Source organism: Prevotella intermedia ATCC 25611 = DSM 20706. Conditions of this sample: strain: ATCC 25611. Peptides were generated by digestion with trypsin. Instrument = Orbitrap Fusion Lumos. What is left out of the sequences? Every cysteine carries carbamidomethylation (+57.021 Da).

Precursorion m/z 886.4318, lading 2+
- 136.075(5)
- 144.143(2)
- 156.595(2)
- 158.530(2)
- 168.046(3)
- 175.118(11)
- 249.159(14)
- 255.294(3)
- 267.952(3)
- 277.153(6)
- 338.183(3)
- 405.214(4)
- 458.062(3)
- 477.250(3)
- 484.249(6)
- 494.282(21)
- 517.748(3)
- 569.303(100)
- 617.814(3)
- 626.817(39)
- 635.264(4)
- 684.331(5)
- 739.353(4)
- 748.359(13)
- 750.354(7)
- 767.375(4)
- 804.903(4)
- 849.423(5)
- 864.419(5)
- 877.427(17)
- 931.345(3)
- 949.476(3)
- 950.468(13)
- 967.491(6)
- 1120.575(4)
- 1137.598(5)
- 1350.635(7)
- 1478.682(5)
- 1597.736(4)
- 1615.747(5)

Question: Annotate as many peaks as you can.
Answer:
175.118 y1
494.282 y3
767.375 y6
967.491 y8
484.249 y8++
1137.598 y10
569.303 y10++
626.817 y11++
684.331 y12++
748.359 y13++
804.903 y14++
277.153 b2
405.214 b3
635.264 b5
1597.736 b14
477.250 y3-NH3
750.354 y6-NH3
849.423 y7-NH3
949.476 y8-H2O
950.468 y8-NH3
1120.575 y10-NH3
617.814 y11-H2O++
1350.635 y12-NH3
1478.682 y13-NH3
739.353 y13-H2O++
249.159 a2
877.427 prec-H2O++
136.075 Imm-Y

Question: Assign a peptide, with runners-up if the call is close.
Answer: YLQDDGITVASDYRR
Estimated probability: 0.99